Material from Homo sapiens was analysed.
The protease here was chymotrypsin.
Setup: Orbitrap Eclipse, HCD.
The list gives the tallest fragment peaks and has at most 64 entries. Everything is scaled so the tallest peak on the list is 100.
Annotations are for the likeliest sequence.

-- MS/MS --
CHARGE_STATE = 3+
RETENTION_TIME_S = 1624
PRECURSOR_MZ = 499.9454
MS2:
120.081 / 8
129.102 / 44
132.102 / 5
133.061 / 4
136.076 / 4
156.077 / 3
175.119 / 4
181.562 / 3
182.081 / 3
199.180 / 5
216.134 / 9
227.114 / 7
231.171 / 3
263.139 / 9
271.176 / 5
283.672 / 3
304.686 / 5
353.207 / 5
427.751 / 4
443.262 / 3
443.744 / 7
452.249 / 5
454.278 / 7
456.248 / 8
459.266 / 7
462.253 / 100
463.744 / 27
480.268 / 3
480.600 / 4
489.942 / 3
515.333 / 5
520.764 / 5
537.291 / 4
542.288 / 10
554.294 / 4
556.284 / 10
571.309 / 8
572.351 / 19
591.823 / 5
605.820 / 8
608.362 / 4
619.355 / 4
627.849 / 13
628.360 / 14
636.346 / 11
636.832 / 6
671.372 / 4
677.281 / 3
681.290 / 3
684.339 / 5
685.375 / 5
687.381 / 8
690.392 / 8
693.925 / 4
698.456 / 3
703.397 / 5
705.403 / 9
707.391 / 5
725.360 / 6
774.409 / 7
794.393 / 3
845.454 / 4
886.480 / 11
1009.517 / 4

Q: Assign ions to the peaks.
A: y1 +L 132.102, y5 515.333, y6 +G 572.351, y7 +D 687.381, y8 +S 774.409, y9 +A 845.454, y13++ 627.849, b9++ 463.744, b11++ +GG 520.764, b12++ +A 556.284, b13++ +V 605.820, y2-NH3 271.176, b2-NH3 227.114, b4-NH3 480.268, b5-NH3 537.291, b7-NH3 707.391

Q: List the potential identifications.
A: SRPRGVASDGGAVRL
Probability correct: 99%
Other possibilities: none in contention

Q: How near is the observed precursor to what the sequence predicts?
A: Computed m/z 499.9463, giving -1.9 ppm error.

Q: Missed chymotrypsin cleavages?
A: The peptide contains none.

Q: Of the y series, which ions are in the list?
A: y1, y5, y6, y7, y8, y9 and y13.